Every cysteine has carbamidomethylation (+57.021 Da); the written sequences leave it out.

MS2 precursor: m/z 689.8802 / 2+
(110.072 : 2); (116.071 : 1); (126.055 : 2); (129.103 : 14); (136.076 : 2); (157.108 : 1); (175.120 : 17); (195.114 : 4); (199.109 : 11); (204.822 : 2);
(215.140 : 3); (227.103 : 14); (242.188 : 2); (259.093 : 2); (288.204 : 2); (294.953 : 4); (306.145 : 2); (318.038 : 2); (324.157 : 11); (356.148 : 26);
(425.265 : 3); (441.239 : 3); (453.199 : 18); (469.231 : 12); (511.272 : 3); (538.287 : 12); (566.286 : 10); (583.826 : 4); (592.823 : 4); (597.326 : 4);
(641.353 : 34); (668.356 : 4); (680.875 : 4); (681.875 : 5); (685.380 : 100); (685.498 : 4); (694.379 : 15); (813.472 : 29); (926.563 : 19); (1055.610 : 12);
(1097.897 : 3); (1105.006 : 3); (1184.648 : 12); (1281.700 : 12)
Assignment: PPEELKPYHIR (prob. 99%)
Chemical formula: C64H99N17O17; Monoisotopic mass: 1377.7405 Da; Precursor error: +3.9 ppm; Explained intensity: 90%; Bonds covered: 9 of 10; Protein match: Aspartate--tRNA ligase, mitochondrial (DARS2, Q6PI48); Residues: 622-632; Species: Homo sapiens; Measured neutral mass: 1377.746 Da
Identified fragments:
110.072: imm(H)
136.076: imm(Y)
157.108: y1-H2O
175.120: y1
195.114: b2
199.109: internal-PE-CO
227.103: internal-PE
242.188: internal-LK
259.093: internal-EE
288.204: y2
306.145: b3-H2O
324.157: b3
356.148: internal-PEE
425.265: y3
453.199: b4
469.231: internal-PEEL
511.272: internal-PYHI
538.287: a5
566.286: b5
583.826: y9-H2O(2+)
592.823: y9(2+)
597.326: internal-PEELK
641.353: y10(2+)
668.356: y5-NH3
680.875: parent-H2O(2+)
685.380: y5
694.379: b6
813.472: y6
926.563: y7
1055.610: y8
1184.648: y9
1281.700: y10

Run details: The sample under study is from Homo sapiens. Tandem mass spectra were obtained by HCD.